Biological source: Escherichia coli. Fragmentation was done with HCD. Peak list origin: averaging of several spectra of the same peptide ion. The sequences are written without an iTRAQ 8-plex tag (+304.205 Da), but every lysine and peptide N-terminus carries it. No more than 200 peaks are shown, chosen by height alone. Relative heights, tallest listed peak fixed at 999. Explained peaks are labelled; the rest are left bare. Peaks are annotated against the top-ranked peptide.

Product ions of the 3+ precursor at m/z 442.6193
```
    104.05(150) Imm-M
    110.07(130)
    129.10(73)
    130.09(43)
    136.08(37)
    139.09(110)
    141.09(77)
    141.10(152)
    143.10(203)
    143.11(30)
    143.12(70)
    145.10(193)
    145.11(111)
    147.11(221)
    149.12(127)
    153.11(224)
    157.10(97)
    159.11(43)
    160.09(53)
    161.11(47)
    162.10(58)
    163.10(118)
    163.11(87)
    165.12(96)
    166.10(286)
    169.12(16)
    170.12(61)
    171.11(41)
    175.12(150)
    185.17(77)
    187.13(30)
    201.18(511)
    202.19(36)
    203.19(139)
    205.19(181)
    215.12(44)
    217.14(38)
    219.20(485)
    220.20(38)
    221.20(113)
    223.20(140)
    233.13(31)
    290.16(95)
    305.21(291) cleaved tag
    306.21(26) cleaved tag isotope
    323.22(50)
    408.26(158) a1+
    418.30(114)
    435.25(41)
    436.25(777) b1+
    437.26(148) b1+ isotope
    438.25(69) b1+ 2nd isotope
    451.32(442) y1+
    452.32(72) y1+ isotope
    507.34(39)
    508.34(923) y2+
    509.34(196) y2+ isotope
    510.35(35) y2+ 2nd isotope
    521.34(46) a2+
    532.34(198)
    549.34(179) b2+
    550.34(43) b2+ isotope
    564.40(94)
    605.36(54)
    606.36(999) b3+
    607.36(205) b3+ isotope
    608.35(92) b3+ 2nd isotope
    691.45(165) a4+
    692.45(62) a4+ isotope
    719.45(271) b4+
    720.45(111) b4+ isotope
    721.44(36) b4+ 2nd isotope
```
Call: MIGLVGK [0.99]
Mods: only the fixed ones; Monoisotopic mass: 1324.8362 Da; Share of listed intensity explained: 50%; Bond coverage: 6 of 6; Residues the ladder does not order: none